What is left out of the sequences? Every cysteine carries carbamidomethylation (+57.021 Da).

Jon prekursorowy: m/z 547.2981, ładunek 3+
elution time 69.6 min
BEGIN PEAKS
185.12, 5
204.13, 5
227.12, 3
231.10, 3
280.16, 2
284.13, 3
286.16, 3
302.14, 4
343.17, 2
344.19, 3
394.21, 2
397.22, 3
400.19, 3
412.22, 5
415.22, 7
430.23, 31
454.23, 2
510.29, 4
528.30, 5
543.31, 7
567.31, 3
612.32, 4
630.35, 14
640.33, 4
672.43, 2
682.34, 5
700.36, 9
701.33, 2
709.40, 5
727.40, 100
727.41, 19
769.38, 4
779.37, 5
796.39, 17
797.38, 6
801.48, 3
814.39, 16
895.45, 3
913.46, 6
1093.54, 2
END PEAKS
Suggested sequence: LATELGDNVPSLPEGK
Confidence: 99%
Chemical formula: C71H118N18O26 | Theoretical neutral mass: 1638.8465 Da | Explained intensity: 71% | Bonds covered: 8 of 15
Fragment matches:
ion	m/z
y2	204.13
y4-H2O	412.22
b4	415.22
y4	430.23
b5-H2O	510.29
b5	528.30
y5	543.31
b6-H2O	567.31
y6	630.35
b7-H2O	682.34
y7	727.40
b8-H2O	796.39
b8-NH3	797.38
b8	814.39
b9-H2O	895.45
b9	913.46

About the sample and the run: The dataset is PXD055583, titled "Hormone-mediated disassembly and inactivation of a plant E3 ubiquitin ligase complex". The sample was prepared from Arabidopsis thaliana. Peptides were produced with trypsin as the protease. The mass spectrometer was TripleTOF 5600.